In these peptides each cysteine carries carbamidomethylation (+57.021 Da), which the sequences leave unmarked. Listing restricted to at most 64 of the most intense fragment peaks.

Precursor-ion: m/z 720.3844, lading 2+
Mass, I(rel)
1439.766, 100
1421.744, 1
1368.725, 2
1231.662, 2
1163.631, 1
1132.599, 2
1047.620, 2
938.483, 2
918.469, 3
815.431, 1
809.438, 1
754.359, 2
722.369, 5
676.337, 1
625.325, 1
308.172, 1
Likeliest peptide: AHVK[hydroxyisobutyryl]ELDSWLR
P(correct): 0.40
Lower-ranked matches: nothing close
Marked peaks:
b3: 308.17
y5: 676.34
y7: 918.47
y8: 1132.60
y9: 1231.66
y10: 1368.73
precursor: 1439.77

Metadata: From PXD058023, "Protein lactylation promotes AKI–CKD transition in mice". Origin (species): Mus musculus. Sample details: material: kidney. For digestion, trypsin was used. The instrument in this experiment was timsTOF Pro. Fragment m/z values are singly charged equivalents where a charge could be assigned, and as recorded otherwise.